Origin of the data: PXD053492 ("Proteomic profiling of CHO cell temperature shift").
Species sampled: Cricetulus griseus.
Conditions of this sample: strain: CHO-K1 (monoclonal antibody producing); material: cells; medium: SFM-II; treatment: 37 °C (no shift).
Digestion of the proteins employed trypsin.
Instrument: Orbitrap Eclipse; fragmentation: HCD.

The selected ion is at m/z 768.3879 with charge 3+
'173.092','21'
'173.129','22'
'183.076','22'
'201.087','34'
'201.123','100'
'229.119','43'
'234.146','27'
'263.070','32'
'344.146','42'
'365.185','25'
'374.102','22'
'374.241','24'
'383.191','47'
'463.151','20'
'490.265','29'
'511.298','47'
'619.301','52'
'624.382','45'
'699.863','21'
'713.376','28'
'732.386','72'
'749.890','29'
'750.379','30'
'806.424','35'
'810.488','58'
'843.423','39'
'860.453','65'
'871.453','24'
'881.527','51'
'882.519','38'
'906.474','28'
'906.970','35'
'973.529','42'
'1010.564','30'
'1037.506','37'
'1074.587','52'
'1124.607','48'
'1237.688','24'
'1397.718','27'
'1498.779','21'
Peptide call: EALSLAQMQEQTLQLEQQSK - 0.90
Formula: C96H163N27O36S | Mass error: -2.4 ppm | Cleavages seen: 9 of 19 | Residues whose order the peaks leave open: E1-A2, L3-Q7, M8-Q11, S19-K20
Matched peaks: y6 at 732.386; y7 at 860.453; y9 at 1074.587; y5 at 619.301; b4-H2O at 383.191; y8 at 973.529; y7-NH3 at 843.423; b2 at 201.087; y4 at 490.265; b7 at 713.376; y2 at 234.146; b2-H2O at 183.076; a2 at 173.092
Looks chimeric with: VEDM[Oxidation]AELTC[Carbamidomethyl]LNEASVLHNLK, charge 3, m/z 768.04; its peaks: b2 at 229.119; b3 at 344.146; y3 at 374.241; y4 at 511.298; y5 at 624.382; y9 at 1010.564; y10 at 1124.607; y11 at 1237.688; y12 at 1397.718